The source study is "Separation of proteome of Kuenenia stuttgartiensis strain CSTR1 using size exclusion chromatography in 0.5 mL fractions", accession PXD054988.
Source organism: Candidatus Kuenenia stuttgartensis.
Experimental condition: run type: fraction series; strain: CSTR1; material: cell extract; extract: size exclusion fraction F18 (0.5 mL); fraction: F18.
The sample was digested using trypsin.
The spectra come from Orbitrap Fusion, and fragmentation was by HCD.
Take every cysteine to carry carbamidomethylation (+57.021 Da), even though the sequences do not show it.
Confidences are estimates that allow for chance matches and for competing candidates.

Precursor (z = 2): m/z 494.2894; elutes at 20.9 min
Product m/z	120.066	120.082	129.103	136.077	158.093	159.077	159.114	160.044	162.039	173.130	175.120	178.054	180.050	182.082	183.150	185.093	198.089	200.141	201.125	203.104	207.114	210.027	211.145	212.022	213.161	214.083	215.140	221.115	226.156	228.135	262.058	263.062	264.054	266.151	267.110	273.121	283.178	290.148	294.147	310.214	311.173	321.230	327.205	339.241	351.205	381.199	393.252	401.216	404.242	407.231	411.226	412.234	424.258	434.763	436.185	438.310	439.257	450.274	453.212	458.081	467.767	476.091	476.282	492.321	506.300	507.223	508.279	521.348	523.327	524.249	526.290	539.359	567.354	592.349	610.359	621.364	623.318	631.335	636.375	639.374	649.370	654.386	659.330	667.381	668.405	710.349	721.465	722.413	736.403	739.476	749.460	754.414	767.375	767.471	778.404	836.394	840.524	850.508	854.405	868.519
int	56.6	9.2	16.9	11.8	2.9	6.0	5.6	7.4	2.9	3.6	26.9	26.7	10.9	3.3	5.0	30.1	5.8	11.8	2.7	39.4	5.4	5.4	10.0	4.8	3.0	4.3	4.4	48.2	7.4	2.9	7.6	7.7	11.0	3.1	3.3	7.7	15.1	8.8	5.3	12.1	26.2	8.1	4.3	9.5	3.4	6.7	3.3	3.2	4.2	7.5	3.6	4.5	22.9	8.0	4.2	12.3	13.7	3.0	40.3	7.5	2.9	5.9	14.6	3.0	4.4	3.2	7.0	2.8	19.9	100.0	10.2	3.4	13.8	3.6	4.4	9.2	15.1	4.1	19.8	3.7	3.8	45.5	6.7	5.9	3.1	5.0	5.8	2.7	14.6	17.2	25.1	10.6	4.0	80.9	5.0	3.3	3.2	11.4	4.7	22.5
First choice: KPLVESITT (secure, 99%)
Chemical formula: C44H78N10O15 | Theoretical neutral mass: 986.5648 Da | Backbone bonds with an ion: 7 of 8 | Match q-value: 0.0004 | Source protein: Putative bacteriochlorophyllide d C-12(1)-methyltransferase (KsCSTR_20980, Q1Q2X1) | Protein's organism: Kuenenia stuttgartiensis | Measured neutral mass: 986.564 Da | Residues whose order the peaks leave open: K1-P2
Interpreted peaks: 767.471 is b7, 120.066 is y1, 221.115 is y2, 654.386 is b6, 203.104 is y2-H2O, 749.460 is b7-H2O, 868.519 is b8, 636.375 is b6-H2O, 739.476 is a7, 567.354 is b5, 439.257 is internal-PLVE, 438.310 is b4, 310.214 is internal-PLV, 850.508 is b8-H2O, 526.290 is internal-PLVES, 211.145 is b4-NH3++, 339.241 is b3, 321.230 is b3-H2O, 434.763 is b8++, 226.156 is b2, 631.335 is y6-H2O, 639.374 is internal-PLVESI, 539.359 is a5, 840.524 is a8